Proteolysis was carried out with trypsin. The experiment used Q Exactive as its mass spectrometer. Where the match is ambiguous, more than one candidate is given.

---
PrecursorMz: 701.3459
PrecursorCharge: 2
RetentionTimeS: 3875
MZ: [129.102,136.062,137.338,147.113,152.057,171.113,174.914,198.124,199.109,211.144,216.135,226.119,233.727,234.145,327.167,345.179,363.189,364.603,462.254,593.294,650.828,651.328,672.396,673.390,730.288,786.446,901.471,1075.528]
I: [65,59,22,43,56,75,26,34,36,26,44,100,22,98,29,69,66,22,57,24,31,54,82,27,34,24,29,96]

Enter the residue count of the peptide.
Residue count: 13.

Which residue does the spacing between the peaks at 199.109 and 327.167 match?
Difference 128.058, in line with glutamine (Q) (residue mass 128.059).

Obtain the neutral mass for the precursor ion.
1400.677 Da, obtained as 2 × (m/z − 1.00728).

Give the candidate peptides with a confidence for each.
TPQSSDNPLVESK
How sure: 99%
Runners-up: none in contention

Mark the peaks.
129.102 [y(1)-H2O], 147.113 [y(1)], 171.113 [a(2)], 198.124 [int. PQ-CO], 199.109 [b(2)], 211.144 [int. PL], 216.135 [y(2)-H2O], 226.119 [int. PQ], 234.145 [y(2)], 327.167 [b(3)], 345.179 [y(3)-H2O], 363.189 [y(3)], 462.254 [y(4)], 593.294 [y(11)-H2O^2], 650.828 [y(12)^2], 672.396 [y(6)], 786.446 [y(7)], 901.471 [y(8)], 1075.528 [y(10)]

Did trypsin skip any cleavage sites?
No, none.

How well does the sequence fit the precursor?
Compared with the calculated m/z (701.3464), the error amounts to -0.8 ppm.

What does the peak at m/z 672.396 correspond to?
That peak, m/z 672.396, is y(6): the last 6 residues (PLVESK), charge 1+.

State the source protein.
Isocyanide synthase xanB (xanB, Q4WED9, Aspergillus fumigatus), residues 96 to 108.